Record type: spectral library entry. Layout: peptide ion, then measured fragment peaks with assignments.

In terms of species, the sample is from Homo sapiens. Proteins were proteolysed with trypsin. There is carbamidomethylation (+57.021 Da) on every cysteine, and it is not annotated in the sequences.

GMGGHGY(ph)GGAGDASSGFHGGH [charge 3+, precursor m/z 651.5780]
375.165 9
393.170 10 y8++
407.177 16 y4+
412.173 8
428.686 14 y9++
440.151 7
449.159 16
486.201 10 y10++
494.754 8
497.189 8 b6+
499.697 7
514.716 15 y11++
540.169 11 b12-H2O++
549.178 67 b12++
584.699 25 b13++
610.204 10
611.269 57 y6+
619.708 9
624.918 7
627.237 7
634.317 10
639.565 7
645.571 23 parent-H2O+++
645.904 32 parent-NH3+++
698.299 59 y7+
740.221 18 b7+
767.322 8 y8-H2O+
785.334 100 y8+
785.350 7
794.264 8
854.267 25 b9+
855.259 7
856.366 28 y9+
897.299 9
909.291 35
925.301 27 b10+
971.392 9 y10+
983.325 14
1097.355 31 b12+
1168.381 11 b13+
Probability correct: 99%